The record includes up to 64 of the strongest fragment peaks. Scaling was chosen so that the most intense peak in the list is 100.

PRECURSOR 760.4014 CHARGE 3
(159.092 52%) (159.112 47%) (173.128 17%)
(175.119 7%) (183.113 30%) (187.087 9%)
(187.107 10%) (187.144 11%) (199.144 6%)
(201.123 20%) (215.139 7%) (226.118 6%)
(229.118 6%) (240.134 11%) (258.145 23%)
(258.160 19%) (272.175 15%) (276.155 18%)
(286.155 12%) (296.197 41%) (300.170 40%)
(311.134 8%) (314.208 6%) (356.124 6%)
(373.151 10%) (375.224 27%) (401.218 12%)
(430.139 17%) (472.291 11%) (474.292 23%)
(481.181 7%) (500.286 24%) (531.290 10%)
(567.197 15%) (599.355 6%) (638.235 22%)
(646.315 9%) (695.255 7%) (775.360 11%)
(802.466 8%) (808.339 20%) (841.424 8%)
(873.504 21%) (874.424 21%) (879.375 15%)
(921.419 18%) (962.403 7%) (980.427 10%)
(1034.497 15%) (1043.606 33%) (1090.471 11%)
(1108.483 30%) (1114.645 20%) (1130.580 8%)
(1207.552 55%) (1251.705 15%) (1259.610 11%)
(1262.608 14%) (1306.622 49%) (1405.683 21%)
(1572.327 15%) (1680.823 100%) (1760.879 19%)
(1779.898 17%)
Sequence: VTLWVPGC[Carbamidomethyl]DHAGIATQVVVEK 99%
PTMs: carbamidomethylation on C8
Chemical formula: C102H163N27O30S
Precursor error: +1.9 ppm
Intensity explained: 58%
Bonds covered: 12 of 20
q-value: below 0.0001
From protein: Valine--tRNA ligase (A0A3Q0KJL0)
Position in protein: 142-162
Order not fixed by the main ion series: V1-T2, P6-D9, G12-I13, T15-V17, E20-K21
Identified fragments: 159.092 immonium W, 173.128 a2, 183.113 b2-H2O, 187.144 internal-TL-CO, 199.144 internal-VV, 201.123 b2, 215.139 internal-TL, 229.118 internal-VE, 258.145 y2-H2O, 258.160 internal-WV-CO, 272.175 internal-LW-CO, 276.155 y2, 286.155 internal-WV, 296.197 b3-H2O, 300.170 internal-LW, 314.208 b3, 375.224 y3, 401.218 internal-TLW, 430.139 internal-PGC[Carbamidomethyl]D, 472.291 a4, 474.292 y4, 500.286 b4, 567.197 internal-PGC[Carbamidomethyl]DH, 599.355 b5, 638.235 internal-PGC[Carbamidomethyl]DHA, 802.466 y7, 873.504 y8, 1043.606 y10, 1114.645 y11, 1251.705 y12, 1680.823 y16, 1779.898 y17
Further peaks fit a co-eluting peptide: SVGNSVVIEQHEPQYLEQKVEDELNR, 4+, precursor 760.63. Ions: 175.119 y1, 187.107 b2, 531.290 y4, 646.315 y5, 775.360 y6, 874.424 y7, 1130.580 y9, 1760.879 y14

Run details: The sample is from Schistosoma mansoni. Recorded for this sample: material: esophageal fragment; time: adult, 45 days after mouse infection. Cleaved with trypsin.